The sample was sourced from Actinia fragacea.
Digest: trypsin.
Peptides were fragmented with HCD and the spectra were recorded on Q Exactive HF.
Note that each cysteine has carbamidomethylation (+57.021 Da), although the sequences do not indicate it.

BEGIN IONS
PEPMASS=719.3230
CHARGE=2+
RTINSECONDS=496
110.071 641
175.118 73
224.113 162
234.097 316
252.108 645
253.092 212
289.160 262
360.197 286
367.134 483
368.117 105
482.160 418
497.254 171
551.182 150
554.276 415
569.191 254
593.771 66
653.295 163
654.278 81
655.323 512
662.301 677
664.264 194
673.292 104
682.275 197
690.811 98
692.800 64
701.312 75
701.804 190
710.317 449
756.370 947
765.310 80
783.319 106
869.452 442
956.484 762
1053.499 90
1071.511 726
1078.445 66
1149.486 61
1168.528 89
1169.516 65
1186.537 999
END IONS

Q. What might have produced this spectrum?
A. GGHDDSLTTGHAGGR (near certain, 99%)

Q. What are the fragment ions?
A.
m/z 1186.537: y12
m/z 756.370: y8
m/z 956.484: y10
m/z 1071.511: y11
m/z 662.301: y13++
m/z 252.108: b3
m/z 110.071: imm(H)
m/z 655.323: y7
m/z 367.134: b4
m/z 710.317: precursor-H2O++
m/z 869.452: y9
m/z 482.160: b5
m/z 554.276: y6
m/z 234.097: b3-H2O
m/z 360.197: y4
m/z 289.160: y3
m/z 569.191: b6
m/z 253.092: int HD
m/z 682.275: b7
m/z 664.264: b7-H2O
m/z 497.254: y5
m/z 653.295: y13-H2O++
m/z 224.113: a3
m/z 551.182: b6-H2O
m/z 783.319: b8
m/z 368.117: int HDD
m/z 690.811: y14++
m/z 1053.499: y11-H2O
m/z 1168.528: y12-H2O
m/z 654.278: a7
m/z 765.310: b8-H2O
m/z 175.118: y1
m/z 593.771: y12++
m/z 1078.445: b11
m/z 1169.516: y12-NH3
m/z 1149.486: b12